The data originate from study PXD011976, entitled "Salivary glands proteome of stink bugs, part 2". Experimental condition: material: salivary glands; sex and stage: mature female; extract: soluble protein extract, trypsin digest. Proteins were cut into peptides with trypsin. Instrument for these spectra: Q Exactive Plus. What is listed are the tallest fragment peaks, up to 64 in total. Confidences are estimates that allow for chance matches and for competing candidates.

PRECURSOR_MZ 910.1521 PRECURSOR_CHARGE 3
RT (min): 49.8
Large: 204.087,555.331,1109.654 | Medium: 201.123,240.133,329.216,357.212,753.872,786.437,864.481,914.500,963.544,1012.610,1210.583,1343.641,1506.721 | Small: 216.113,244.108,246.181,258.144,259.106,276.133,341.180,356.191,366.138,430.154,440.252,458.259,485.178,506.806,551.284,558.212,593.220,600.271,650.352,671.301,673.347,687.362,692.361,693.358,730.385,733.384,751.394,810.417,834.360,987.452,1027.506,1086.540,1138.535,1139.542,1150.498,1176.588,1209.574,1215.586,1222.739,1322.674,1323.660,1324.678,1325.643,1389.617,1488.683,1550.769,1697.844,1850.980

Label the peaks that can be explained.
  246.181 y2 +VK
  1012.610 y9
  506.806 y9 2+
  1109.654 y10 +P
  555.331 y10 2+
  1222.739 y11 +I
  258.144 b3 +VSA
  357.212 b4 +V
  458.259 b5 +T
  673.347 b7 +SQ
  786.437 b8 +L
  914.500 b9 +Q
  1086.540 b11 +GD
  1215.586 b12 +E
  1343.641 b13 +Q
  1506.721 b14 +Y
  240.133 b3-H2O
  440.252 b5-H2O
  1325.643 b13-H2O
  1488.683 b14-H2O
  329.216 a4
  201.123 VT internal
  430.154 QGDE internal
  551.284 PPLQD internal
  650.352 PPLQDV internal

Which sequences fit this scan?
VSAVTSQLQGDEQYIPPLQDVTLVK (0.99)

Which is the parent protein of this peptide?
Eukaryotic translation initiation factor 3 subunit A (NEZAVI_LOCUS12718, A0A9P0HMB6), residues 409 to 433.

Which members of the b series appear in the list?
b3, b4, b5, b7, b8, b9, b11, b12, b13 and b14.